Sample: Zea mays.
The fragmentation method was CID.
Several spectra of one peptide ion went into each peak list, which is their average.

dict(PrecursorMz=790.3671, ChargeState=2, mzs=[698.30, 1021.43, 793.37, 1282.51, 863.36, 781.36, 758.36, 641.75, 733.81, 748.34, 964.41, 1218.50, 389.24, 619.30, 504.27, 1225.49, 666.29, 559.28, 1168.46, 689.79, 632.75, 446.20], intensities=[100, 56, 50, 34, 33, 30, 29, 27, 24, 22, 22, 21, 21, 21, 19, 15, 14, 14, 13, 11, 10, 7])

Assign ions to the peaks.
y(3) +LTR 389.24, y(4) +D 504.27, y(5) +D 619.30, y(6) +E 748.34, y(7) +D 863.36, y(8) +T 964.41, y(9) +G 1021.43, y(10) +M(+15.99) 1168.46, y(11) +G 1225.49, y(12) +G 1282.51, y(12)++ 641.75, y(13)++ +L 698.30, y(14)++ +A 733.81, b(6) 559.28, y(12)-CH4SO 1218.50, y(12)-H2O++ 632.75, y(13)-CH4SO++ 666.29, y(13)-NH3++ 689.79, p-CH4SO++ 758.36, p-H2O++ 781.36

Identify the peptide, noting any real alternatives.
1) LALGGM(+15.99)GTDEDDLTR: 99%